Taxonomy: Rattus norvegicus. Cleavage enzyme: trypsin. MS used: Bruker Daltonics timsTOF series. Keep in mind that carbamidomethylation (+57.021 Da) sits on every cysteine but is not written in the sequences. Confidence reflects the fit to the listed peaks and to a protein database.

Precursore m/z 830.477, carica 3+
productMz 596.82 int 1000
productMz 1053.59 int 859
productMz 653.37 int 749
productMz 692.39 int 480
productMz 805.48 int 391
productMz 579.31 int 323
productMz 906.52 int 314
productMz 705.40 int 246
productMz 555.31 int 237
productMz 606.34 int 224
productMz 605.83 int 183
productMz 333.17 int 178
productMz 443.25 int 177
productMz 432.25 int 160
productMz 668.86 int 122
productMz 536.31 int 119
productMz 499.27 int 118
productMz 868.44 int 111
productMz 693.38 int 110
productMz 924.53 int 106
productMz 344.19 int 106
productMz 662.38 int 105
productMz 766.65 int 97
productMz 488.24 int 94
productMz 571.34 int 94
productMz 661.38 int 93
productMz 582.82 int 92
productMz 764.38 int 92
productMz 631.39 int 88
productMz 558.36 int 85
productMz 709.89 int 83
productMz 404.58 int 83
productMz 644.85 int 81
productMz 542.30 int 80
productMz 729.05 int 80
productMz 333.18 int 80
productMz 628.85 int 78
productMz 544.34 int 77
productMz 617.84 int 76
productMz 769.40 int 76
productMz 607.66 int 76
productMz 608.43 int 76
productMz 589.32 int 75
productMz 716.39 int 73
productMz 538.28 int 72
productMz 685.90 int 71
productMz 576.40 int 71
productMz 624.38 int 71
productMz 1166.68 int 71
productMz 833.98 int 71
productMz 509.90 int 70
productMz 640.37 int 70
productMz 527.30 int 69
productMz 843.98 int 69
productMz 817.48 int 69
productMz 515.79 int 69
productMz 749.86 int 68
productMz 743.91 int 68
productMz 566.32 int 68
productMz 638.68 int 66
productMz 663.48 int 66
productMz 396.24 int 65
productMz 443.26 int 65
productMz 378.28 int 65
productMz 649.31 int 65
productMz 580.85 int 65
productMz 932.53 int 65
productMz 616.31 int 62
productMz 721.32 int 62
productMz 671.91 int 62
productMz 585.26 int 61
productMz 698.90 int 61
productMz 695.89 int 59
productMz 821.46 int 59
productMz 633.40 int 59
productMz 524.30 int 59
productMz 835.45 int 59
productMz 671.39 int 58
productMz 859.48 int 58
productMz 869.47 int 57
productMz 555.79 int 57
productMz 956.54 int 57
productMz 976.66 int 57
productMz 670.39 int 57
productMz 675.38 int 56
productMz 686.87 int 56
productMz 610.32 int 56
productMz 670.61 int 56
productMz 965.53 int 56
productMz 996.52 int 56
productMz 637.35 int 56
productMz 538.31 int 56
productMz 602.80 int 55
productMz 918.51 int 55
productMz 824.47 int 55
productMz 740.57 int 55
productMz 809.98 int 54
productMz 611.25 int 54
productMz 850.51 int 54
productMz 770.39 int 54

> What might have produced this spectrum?
NILGHAVYQLTLIFTLLFVGEK
Reliability: high, 99%

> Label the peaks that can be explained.
b11-H2O++ 596.82, y9 1053.59, b12-H2O++ 653.37, y6 692.39, y7 805.48, y5 579.31, y8 906.52, b7 705.40, b10++ 555.31, b6 606.34, b11++ 605.83, y3 333.17, y4 432.25, b12++ 662.38, y11-H2O++ 631.39, y10 1166.68, b15-H2O++ 833.98, y9++ 527.30, y6-NH3 675.38, b9 996.52, prec-H2O+++ 824.47

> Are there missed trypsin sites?
None were missed.

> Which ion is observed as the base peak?
The signal at m/z 596.82 corresponds to b11-H2O++, namely the first 11 residues (NILGHAVYQLT), charge 2+ after loss of water.

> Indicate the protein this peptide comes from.
Plasma membrane calcium-transporting ATPase 2 (Atp2b2, P11506), residues 954 to 975.

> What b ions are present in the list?
b6, b7, b9, b10, b11 and b12.